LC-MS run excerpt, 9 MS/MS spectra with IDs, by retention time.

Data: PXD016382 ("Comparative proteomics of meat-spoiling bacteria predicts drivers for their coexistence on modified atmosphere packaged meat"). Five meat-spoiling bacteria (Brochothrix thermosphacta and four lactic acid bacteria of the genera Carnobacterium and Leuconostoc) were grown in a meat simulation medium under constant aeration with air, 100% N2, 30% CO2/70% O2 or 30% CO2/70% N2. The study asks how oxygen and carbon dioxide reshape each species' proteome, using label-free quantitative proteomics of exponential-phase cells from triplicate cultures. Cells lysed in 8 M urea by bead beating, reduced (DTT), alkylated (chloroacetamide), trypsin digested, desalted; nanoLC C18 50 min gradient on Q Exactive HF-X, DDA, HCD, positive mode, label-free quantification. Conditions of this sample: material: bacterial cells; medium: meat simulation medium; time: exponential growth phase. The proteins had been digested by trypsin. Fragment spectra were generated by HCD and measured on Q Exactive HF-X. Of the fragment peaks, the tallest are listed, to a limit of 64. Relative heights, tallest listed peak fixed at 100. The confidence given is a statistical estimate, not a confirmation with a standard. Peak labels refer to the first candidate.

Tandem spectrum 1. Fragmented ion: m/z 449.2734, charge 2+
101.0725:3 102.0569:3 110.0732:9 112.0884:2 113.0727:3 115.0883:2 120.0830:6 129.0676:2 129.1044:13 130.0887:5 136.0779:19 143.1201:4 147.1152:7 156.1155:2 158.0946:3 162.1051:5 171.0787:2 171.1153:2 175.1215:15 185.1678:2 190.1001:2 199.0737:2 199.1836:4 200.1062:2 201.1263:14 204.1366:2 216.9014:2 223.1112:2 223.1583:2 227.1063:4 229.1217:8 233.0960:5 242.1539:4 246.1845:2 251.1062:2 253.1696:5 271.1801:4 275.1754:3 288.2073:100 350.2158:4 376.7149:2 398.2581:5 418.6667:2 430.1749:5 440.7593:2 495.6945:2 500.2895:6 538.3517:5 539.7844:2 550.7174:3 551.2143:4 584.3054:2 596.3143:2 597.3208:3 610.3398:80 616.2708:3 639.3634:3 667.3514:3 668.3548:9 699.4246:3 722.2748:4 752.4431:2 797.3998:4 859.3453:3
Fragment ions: 175.1215 [y1], 288.2073 [y2], 500.2895 [y4], 129.0676 [b2], 242.1539 [b3], 398.2581 [b4], 610.3398 [b6], 158.0946 [y1-NH3], 271.1801 [y2-NH3], 639.3634 [y5-NH3], 101.0725 [a2], 440.7593 [prec-NH3 2+], 201.1263 [DI-CO internal], 229.1217 [DI internal], 112.0884 [imm. R-NH3]
Ranking:
#1 GAIRPDIR, 0.90
PTMs: none
Theoretical neutral mass: 896.5192 Da
Precursor error: +14.5 ppm
Backbone bonds with an ion: 5 of 7

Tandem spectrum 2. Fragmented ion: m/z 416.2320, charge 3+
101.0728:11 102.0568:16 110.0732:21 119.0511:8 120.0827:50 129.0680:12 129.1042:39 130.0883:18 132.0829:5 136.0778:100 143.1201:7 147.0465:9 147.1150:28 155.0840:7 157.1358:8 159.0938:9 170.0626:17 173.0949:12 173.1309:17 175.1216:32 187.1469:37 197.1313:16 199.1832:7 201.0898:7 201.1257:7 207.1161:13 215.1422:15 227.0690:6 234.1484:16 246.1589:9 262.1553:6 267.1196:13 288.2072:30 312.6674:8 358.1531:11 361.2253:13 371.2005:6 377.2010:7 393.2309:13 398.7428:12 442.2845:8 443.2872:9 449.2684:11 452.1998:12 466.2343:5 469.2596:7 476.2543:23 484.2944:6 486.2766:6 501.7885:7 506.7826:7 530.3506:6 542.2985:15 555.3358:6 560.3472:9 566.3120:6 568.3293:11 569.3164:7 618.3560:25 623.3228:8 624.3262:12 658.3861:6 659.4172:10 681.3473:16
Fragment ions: 147.1150 [y1], 234.1484 [y2], 484.2944 [b4], 555.3358 [b5], 129.1042 [y1-H2O], 130.0883 [y1-NH3], 120.0827 [b2-NH3 2+], 102.0568 [imm. E]
Ranking:
#1 RVDIAVEETSK, 0.90
PTMs: none
Theoretical neutral mass: 1245.6565 Da
Precursor error: +14.2 ppm
Backbone bonds with an ion: 4 of 10

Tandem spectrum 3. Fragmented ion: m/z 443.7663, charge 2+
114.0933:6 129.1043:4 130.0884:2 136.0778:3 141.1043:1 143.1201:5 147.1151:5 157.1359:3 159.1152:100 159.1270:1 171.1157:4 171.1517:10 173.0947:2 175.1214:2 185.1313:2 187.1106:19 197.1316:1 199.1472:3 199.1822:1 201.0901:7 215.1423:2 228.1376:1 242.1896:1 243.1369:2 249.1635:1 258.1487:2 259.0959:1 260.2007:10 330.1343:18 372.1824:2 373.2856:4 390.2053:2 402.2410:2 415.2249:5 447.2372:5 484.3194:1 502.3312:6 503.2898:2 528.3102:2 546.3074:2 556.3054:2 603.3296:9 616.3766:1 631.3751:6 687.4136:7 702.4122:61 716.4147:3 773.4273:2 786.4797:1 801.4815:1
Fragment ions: 175.1214 [y1], 447.2372 [y4], 546.3074 [y5], 603.3296 [y6], 716.4147 [y7], 171.1157 [b2], 143.1201 [a2]
Ranking:
#1 GLLGVGTNR, 0.90
PTMs: none
Theoretical neutral mass: 885.5032 Da
Precursor error: +16.7 ppm
Backbone bonds with an ion: 5 of 8
Looks chimeric with: SVAEEIIK (2+, m/z 444.76): 147.1151 [y1], 187.1106 [b2], 258.1487 [b3], 260.2007 [y2], 373.2856 [y3], 502.3312 [y4], 631.3751 [y5], 702.4122 [y6], 801.4815 [y7]

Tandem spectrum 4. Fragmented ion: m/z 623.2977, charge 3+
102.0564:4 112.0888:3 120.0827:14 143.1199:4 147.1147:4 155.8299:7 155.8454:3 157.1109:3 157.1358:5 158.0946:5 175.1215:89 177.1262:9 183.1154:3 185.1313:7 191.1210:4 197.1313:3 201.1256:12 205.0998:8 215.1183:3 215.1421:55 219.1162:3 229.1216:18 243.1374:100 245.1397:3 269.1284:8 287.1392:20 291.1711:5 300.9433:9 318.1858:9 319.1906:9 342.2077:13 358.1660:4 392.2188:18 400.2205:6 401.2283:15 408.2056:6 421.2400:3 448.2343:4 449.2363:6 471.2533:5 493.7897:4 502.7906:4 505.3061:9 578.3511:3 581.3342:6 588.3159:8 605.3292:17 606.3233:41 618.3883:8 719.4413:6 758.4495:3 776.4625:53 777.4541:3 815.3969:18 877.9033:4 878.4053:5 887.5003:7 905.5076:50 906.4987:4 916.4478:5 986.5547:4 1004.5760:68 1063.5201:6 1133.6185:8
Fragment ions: 147.1147 [y1], 877.9033 [y14 2+], 229.1216 [b2], 358.1660 [b3], 471.2533 [b4], 201.1256 [a2], 102.0564 [imm. E], 878.4053 [y14 2+ isotope]
Ranking:
#1 IDEILAHYAEC(+57.02)NYEK, 0.90
PTMs: carbamidomethylation on C11
Theoretical neutral mass: 1866.8458 Da
Precursor error: +13.6 ppm
Backbone bonds with an ion: 5 of 14
Looks chimeric with: LEVEGTLITGSK (2+, m/z 623.86): 243.1374 [b2], 291.1711 [y3], 342.2077 [b3], 392.2188 [y4], 505.3061 [y5], 618.3883 [y6], 719.4413 [y7], 776.4625 [y8], 905.5076 [y9], 1004.5760 [y10], 1133.6185 [y11]

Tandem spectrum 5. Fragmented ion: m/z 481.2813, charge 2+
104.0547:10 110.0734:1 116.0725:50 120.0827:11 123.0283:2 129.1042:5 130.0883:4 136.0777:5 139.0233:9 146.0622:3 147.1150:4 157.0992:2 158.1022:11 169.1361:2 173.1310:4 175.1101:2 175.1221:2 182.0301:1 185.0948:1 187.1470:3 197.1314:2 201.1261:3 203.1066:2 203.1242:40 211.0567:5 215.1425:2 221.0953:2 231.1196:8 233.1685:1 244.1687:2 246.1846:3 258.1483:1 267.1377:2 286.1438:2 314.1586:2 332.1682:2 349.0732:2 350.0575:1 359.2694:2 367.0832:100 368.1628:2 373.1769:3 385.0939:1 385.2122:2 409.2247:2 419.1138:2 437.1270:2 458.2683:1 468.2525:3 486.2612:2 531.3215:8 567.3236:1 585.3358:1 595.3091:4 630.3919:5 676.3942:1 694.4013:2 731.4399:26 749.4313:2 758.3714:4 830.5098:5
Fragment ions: 147.1150 [y1], 246.1846 [y2], 359.2694 [y3], 531.3215 [y5], 630.3919 [y6], 731.4399 [y7], 830.5098 [y8], 231.1196 [b2], 332.1682 [b3], 129.1042 [y1-H2O], 130.0883 [y1-NH3], 314.1586 [b3-H2O], 203.1242 [a2], 258.1483 [TVG internal], 286.1438 [GDI internal], 373.1769 [TVGD internal], 385.2122 [VGDI internal], 104.0547 [imm. M]
Ranking:
#1 MVTVGDIVK, 0.99
PTMs: none
Theoretical neutral mass: 960.5314 Da
Precursor error: +17.3 ppm
Backbone bonds with an ion: 7 of 8

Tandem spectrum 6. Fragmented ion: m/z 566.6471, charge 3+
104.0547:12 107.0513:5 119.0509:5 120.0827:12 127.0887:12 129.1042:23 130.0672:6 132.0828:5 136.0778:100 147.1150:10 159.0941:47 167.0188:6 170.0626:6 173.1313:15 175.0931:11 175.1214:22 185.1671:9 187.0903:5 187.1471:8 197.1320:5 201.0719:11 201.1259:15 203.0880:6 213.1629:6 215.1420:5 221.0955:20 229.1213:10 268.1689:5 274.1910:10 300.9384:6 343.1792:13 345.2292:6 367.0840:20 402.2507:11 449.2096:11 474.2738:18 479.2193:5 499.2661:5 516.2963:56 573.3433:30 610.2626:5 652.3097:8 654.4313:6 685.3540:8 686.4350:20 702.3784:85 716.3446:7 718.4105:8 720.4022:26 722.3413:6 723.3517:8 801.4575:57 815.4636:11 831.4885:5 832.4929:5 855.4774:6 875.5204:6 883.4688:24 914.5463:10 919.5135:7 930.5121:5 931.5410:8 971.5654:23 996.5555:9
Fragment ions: 175.1214 [y1], 274.1910 [y2], 402.2507 [y3], 516.2963 [y4], 702.3784 [y5], 815.4636 [y6], 720.4022 [b6], 883.4688 [b7], 996.5555 [b8], 499.2661 [y4-NH3], 685.3540 [y5-NH3], 343.1792 [y5-NH3 2+], 855.4774 [a7], 173.1313 [LS-CO internal], 201.1259 [LS internal], 479.2193 [LSYD internal], 136.0778 [imm. Y], 159.0941 [imm. W]
Ranking:
#1 KILSYDYLWNQVR, 0.99
PTMs: none
Theoretical neutral mass: 1696.8937 Da
Precursor error: +15.2 ppm
Backbone bonds with an ion: 7 of 12

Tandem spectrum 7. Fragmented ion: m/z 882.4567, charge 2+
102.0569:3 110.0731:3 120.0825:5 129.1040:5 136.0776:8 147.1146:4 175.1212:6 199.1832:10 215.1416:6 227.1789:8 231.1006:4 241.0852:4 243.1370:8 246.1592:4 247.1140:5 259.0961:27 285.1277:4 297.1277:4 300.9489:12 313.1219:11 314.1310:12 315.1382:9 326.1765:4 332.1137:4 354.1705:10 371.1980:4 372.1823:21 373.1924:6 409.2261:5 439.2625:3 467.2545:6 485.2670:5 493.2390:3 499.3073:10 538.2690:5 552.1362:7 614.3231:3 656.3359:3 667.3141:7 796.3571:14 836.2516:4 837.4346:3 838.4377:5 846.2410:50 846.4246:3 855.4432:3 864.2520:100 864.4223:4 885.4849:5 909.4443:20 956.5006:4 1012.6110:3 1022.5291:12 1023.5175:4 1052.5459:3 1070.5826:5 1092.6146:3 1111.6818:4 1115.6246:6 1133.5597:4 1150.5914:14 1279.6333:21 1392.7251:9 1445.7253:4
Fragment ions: 175.1212 [y1], 246.1592 [y2], 409.2261 [y3], 538.2690 [y4], 667.3141 [y5], 796.3571 [y6], 909.4443 [y7], 1022.5291 [y8], 1150.5914 [y9], 1279.6333 [y10], 1392.7251 [y11], 259.0961 [b2], 372.1823 [b3], 485.2670 [b4], 1133.5597 [y9-NH3], 241.0852 [b2-H2O], 354.1705 [b3-H2O], 467.2545 [b4-H2O], 838.4377 [b7-NH3], 102.0569 [a1], 231.1006 [a2], 371.1980 [IEQ internal], 136.0776 [imm. Y]
Ranking:
#1 EEIIEQLLEEEYAR, 0.90
PTMs: none
Theoretical neutral mass: 1762.8625 Da
Precursor error: +20.6 ppm
Backbone bonds with an ion: 12 of 13

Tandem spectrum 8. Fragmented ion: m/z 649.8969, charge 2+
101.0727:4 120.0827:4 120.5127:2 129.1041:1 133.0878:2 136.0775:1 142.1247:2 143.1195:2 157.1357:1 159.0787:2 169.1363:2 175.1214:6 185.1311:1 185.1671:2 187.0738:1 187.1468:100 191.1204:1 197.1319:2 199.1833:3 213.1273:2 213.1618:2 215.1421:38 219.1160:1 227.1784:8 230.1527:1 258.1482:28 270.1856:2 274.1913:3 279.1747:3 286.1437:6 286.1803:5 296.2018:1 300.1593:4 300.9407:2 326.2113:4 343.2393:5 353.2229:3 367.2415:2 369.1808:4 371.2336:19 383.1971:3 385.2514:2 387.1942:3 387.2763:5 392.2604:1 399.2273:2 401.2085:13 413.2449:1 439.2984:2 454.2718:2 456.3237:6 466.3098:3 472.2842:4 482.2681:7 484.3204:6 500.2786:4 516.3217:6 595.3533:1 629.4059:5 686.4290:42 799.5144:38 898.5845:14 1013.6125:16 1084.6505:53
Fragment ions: 175.1214 [y1], 274.1913 [y2], 387.2763 [y3], 516.3217 [y4], 629.4059 [y5], 686.4290 [y6], 799.5144 [y7], 898.5845 [y8], 1013.6125 [y9], 1084.6505 [y10], 215.1421 [b2], 286.1803 [b3], 401.2085 [b4], 500.2786 [b5], 197.1319 [b2-H2O], 383.1971 [b4-H2O], 482.2681 [b5-H2O], 595.3533 [b6-H2O], 187.1468 [a2], 472.2842 [a5], 157.1357 [IA-CO internal], 159.0787 [AD-CO internal], 185.1311 [IA internal], 185.1671 [VL-CO internal], 187.0738 [AD internal], 213.1618 [VL internal], 270.1856 [VLG internal], 286.1437 [ADV internal], 300.1593 [IAD internal], 399.2273 [IADV internal], 413.2449 [LGLE internal]
Ranking:
#1 TIADVLGLELVR, 0.99
PTMs: none
Theoretical neutral mass: 1297.7606 Da
Precursor error: +14.4 ppm
Backbone bonds with an ion: 10 of 11

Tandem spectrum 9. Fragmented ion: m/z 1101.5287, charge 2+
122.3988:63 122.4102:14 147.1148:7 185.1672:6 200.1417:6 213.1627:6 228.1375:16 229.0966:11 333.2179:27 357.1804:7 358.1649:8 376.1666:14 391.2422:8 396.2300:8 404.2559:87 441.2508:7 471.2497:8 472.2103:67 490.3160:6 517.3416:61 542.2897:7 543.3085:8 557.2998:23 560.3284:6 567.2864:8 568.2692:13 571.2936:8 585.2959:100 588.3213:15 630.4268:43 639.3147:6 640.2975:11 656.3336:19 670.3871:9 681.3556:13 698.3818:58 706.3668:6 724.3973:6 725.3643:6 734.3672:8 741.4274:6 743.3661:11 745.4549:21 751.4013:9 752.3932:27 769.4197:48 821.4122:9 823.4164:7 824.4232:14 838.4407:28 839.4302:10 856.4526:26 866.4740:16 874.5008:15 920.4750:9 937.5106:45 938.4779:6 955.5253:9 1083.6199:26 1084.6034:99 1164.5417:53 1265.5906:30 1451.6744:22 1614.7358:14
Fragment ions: 147.1148 [y1], 391.2422 [y3], 490.3160 [y4], 823.4164 [y7], 1164.5417 [y10], 1265.5906 [y11], 1451.6744 [y12], 1614.7358 [y13], 213.1627 [b2], 441.2508 [b4], 588.3213 [b5], 571.2936 [b5-NH3], 734.3672 [b6-NH3], 185.1672 [a2], 560.3284 [a5]
Ranking:
#1 VLNNFYWTPEDMSDVMLK, 0.90
PTMs: none
Theoretical neutral mass: 2201.0173 Da
Precursor error: +11.6 ppm
Backbone bonds with an ion: 10 of 17